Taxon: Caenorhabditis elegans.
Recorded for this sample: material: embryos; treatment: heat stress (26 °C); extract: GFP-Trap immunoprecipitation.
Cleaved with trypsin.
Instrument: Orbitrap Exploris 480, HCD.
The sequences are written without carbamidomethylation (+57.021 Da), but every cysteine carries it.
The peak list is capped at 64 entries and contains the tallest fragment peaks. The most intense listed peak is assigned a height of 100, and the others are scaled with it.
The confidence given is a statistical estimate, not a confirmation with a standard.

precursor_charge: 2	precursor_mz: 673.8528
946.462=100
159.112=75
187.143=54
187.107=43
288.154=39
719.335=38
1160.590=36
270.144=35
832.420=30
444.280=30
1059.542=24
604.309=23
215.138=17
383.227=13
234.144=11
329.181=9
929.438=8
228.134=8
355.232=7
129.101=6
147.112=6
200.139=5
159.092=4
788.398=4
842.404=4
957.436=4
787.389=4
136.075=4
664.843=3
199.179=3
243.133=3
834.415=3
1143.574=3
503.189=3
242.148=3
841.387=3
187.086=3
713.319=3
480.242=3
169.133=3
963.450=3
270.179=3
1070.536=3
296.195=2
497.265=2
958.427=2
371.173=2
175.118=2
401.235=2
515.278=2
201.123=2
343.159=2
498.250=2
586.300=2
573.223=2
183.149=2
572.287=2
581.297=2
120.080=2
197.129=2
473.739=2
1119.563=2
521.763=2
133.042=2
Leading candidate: SVTINLDCPLSK
Estimated confidence: 99%
Modified residues: only the fixed ones; Precursor error: -0.1 ppm; Explained intensity: 89%; Protein: F-box associated domain-containing protein (CELE_T05F1.2, Q9XUR4); Observed mass: 1345.691 Da
Marked peaks: y1-H2O (129.101) | imm(C(cam)) (133.042) | y1 (147.112) | a2 (159.112) | b2 (187.107) | internal-TI-CO (187.143) | internal-TI-H2O (197.129) | internal-IN-CO (200.139) | internal-VT (201.123) | internal-TI (215.138) | internal-IN (228.134) | y2 (234.144) | b3-H2O (270.144) | b3 (288.154) | internal-TIN (329.181) | internal-NLD (343.159) | internal-CPL (371.173) | b4-H2O (383.227) | b4 (401.235) | y4 (444.280) | y8^2+ (473.739) | b5-H2O (497.265) | b5-NH3 (498.250) | internal-NLDC (503.189) | b5 (515.278) | y9-NH3^2+ (521.763) | y10-NH3^2+ (572.287) | y5-H2O (586.300) | y5 (604.309) | prec-H2O^2+ (664.843) | y6 (719.335) | y7 (832.420) | y8-NH3 (929.438) | y8 (946.462) | y9 (1059.542) | y10-NH3 (1143.574) | y10 (1160.590)